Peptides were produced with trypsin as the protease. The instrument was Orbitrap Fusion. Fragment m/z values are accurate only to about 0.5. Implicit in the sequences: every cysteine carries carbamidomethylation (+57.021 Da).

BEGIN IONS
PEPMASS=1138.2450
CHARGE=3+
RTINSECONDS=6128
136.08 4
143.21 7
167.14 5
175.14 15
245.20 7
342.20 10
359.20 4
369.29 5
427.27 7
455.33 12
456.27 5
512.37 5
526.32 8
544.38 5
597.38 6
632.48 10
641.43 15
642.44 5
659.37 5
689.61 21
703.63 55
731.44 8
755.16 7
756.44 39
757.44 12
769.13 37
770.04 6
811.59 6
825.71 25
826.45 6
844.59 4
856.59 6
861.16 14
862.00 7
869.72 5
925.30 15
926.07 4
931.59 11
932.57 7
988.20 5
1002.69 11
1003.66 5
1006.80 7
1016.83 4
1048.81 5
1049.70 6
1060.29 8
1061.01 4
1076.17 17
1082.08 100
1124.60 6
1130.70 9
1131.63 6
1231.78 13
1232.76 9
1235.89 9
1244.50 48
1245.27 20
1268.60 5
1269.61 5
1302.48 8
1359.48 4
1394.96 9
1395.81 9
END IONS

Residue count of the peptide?
32 residues in total.

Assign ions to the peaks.
ion	m/z
y1	175.14
y5	632.48
y6	731.44
y7	844.59
y8	931.59
y9	1002.69
y10	1130.70
y11	1231.78
y17^2+	988.20
y19^2+	1060.29
y23^2+	1244.50
y25^2+	1359.48
b5	512.37
b8	811.59
a2	143.21
y26^2+ or y12	1394.96
imm(Y)	136.08
y8 isotope	932.57
y9 isotope	1003.66
y10 isotope	1131.63
y11 isotope	1232.76

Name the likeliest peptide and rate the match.
* GLPPFLADDPGVDSGHMIAQYTQASIVSELKR	confident, 99%

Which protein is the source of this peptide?
Histidine ammonia-lyase (hutH, A0QRN7), residues 371 to 402.

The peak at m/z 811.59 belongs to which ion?
The peak at m/z 811.59 is the ion b8, which here means the first 8 residues (GLPPFLAD), charge 1+.

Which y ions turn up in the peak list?
y1, y5, y6, y7, y8, y9, y10, y11, y17, y19, y23 and y25.

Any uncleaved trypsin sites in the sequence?
The enzyme failed to cut after K31, giving a count of 1.